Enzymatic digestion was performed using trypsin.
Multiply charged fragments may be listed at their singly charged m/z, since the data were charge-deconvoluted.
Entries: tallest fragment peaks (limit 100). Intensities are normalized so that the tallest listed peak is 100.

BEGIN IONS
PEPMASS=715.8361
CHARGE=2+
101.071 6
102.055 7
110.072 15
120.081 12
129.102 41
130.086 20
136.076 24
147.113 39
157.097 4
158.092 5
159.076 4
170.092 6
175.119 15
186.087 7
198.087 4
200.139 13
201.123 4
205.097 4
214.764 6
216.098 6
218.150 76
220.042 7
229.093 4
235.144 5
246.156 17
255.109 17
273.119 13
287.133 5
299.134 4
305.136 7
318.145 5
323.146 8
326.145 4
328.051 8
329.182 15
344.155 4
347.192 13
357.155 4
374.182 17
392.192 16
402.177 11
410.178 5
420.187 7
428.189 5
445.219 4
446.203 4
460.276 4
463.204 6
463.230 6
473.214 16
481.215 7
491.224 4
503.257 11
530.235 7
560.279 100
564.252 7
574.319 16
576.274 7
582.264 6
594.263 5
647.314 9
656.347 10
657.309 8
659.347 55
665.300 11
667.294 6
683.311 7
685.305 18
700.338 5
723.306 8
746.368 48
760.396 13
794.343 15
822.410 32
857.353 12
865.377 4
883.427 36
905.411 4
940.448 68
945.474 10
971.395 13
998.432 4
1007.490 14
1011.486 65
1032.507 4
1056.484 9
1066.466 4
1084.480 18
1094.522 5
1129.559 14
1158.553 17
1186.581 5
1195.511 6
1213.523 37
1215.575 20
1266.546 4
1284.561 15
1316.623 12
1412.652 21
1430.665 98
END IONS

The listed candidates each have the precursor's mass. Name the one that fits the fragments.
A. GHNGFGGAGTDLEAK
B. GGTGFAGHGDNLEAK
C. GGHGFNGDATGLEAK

Candidate B.

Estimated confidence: 99%
Interpreted peaks: imm(E) at 102.055 | imm(H) at 110.072 | imm(F) at 120.081 | y1-H2O at 129.102 | y1-NH3 at 130.086 | y1 at 147.113 | GT internal at 159.076 | b3-H2O at 198.087 | y2-H2O at 200.139 | y2-NH3 at 201.123 | GF internal at 205.097 | b3 at 216.098 | y2 at 218.150 | b4-H2O at 255.109 | b4 at 273.119 | AGHG internal at 323.146 | y3-H2O at 329.182 | y3 at 347.192 | a5 at 392.192 | b5-H2O at 402.177 | b5 at 420.187 | y4 at 460.276 | a6 at 463.230 | b6-H2O at 473.214 | b6 at 491.224 | b7-H2O at 530.235 | y5 at 574.319 | a8 at 657.309 | b8-H2O at 667.294 | b8 at 685.305 | y7 at 746.368 | b10 at 857.353 | y8 at 883.427 | y9 at 940.448 | b11 at 971.395 | y10 at 1011.486 | a12 at 1056.484 | b12-H2O at 1066.466 | b12 at 1084.480 | y11 at 1158.553 | b13-H2O at 1195.511 | b13 at 1213.523 | y12 at 1215.575 | b14-H2O at 1266.546 | b14 at 1284.561 | y13 at 1316.623 | precursor at 1430.665